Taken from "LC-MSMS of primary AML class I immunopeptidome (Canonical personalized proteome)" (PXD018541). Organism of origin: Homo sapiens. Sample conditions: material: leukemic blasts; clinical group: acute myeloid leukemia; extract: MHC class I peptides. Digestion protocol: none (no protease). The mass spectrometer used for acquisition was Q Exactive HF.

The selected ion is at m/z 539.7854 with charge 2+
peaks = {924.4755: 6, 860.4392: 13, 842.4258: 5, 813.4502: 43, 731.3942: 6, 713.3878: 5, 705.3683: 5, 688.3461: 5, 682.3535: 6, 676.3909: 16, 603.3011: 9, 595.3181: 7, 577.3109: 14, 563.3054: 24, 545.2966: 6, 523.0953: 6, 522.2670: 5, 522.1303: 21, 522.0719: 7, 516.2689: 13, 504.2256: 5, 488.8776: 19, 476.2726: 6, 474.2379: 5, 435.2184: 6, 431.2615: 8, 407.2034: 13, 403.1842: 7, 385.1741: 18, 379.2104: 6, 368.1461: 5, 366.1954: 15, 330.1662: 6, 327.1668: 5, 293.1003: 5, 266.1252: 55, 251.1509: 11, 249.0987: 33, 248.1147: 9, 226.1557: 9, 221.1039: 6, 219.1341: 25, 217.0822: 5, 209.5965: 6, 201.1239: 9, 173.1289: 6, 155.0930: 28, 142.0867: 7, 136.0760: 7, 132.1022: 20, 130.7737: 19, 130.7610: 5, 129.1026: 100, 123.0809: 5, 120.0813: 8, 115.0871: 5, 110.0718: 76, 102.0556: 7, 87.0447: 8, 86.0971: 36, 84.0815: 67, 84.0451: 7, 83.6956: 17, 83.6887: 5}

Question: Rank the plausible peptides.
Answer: HQHLSKESL - 99%

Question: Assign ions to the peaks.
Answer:
110.07  imm. H
84.08  imm. K-NH3
266.13  b2
813.45  y7
86.10  imm. L/I
249.10  b2-NH3
219.13  y2
563.31  y5
132.10  y1
385.17  b3-H2O
676.39  y6
860.44  b7
516.27  b4
251.15  internal HL
248.11  b2-H2O
201.12  y2-H2O
603.30  b5
84.05  imm. E-H2O
102.06  imm. E
403.18  b3
330.17  y3-H2O
379.21  internal QHL
476.27  y4
545.30  y5-H2O
731.39  b6
924.48  y8-NH3
474.24  b8++
217.08  internal ES
842.43  b7-H2O
713.39  b6-H2O